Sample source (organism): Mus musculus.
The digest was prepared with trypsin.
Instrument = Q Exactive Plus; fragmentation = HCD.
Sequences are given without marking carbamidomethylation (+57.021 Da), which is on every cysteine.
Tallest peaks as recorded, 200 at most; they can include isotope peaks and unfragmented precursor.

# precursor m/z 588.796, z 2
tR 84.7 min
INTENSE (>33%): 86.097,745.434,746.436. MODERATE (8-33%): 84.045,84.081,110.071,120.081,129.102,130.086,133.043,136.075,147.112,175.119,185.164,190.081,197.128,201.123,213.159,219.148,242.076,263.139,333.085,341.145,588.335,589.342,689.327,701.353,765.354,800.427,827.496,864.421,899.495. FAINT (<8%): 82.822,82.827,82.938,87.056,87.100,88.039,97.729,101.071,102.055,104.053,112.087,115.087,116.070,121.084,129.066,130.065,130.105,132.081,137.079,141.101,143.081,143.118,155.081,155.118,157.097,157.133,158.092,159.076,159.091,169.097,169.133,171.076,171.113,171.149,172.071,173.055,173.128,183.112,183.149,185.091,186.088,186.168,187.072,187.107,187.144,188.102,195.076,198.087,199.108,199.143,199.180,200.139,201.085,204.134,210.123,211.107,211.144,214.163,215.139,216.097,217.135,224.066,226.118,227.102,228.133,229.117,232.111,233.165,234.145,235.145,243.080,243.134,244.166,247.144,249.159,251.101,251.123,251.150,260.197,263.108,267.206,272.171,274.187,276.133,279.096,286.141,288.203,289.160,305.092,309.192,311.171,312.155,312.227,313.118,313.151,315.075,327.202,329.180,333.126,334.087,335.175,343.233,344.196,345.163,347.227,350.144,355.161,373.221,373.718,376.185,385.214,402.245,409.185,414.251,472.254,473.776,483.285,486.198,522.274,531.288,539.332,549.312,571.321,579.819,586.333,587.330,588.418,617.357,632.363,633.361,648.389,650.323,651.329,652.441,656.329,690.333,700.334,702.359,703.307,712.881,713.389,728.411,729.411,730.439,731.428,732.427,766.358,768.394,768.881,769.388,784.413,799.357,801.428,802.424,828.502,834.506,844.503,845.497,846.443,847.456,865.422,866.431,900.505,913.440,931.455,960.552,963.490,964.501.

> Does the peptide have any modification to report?
No reportable modification.

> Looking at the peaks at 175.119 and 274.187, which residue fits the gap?
With a residue mass of 99.068, valine (V) matches the gap of 99.068.

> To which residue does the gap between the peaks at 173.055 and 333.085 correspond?
Peak-to-peak difference 160.030; matches cysteine (C) with carbamidomethylation, residue mass 160.031.

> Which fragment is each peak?
175.12 (y1), 274.19 (y2), 402.25 (y3), 549.31 (y4), 745.43 (y6), 373.22 (y6^2+), 844.50 (y7), 173.06 (b2), 333.09 (b3), 158.09 (y1-NH3), 728.41 (y6-NH3), 315.08 (b3-H2O), 88.04 (a1), 305.09 (a3), 344.20 (internal PVF), 472.25 (internal PVFQ), 571.32 (internal PVFQV), 84.05 (Imm-Q-NH3), 101.07 (Imm-Q), 112.09 (Imm-R-NH3), 120.08 (Imm-F), 133.04 (Imm-C(cam)), 121.08 (Imm-F iso1), 334.09 (b3 iso1), 729.41 (y6-NH3 iso1), 746.44 (y6 iso1)

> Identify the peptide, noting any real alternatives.
#1 DGCVPVFQVR, 99%

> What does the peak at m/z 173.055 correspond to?
m/z 173.055: b2, the first 2 residues (DG), charge 1+.

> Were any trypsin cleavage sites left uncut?
The peptide contains none.

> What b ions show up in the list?
b2 and b3.